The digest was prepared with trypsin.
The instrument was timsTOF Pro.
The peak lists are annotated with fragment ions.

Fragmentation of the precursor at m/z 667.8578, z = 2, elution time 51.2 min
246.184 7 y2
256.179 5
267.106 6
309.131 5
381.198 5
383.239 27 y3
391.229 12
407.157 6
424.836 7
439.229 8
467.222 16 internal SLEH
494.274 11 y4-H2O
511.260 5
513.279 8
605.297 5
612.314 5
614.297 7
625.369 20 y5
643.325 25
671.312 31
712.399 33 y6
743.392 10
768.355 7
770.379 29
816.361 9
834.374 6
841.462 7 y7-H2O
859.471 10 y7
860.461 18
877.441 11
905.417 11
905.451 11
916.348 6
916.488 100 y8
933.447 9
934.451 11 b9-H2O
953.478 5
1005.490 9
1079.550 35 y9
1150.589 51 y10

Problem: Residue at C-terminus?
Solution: The residue is lysine (K).

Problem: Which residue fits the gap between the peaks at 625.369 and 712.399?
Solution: With a residue mass of 87.032, serine (S) matches the gap of 87.030.

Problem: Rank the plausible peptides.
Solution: ALAYGFSLEHVK
Probability: 0.99

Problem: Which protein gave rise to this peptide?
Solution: Methanethiol oxidase (GSONMT00049150001, A0A060XQH4, Oncorhynchus mykiss), residues 260 to 271; number of other genes with the same peptide: 2.

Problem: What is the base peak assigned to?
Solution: m/z 916.488 is identified as y8, representing the last 8 residues (GFSLEHVK), charge 1+.

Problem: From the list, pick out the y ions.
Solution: y2, y3, y5, y6, y7, y8, y9 and y10.

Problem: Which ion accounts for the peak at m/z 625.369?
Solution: m/z: 625.369 | Ion: y5 | Description: the last 5 residues (LEHVK), charge 1+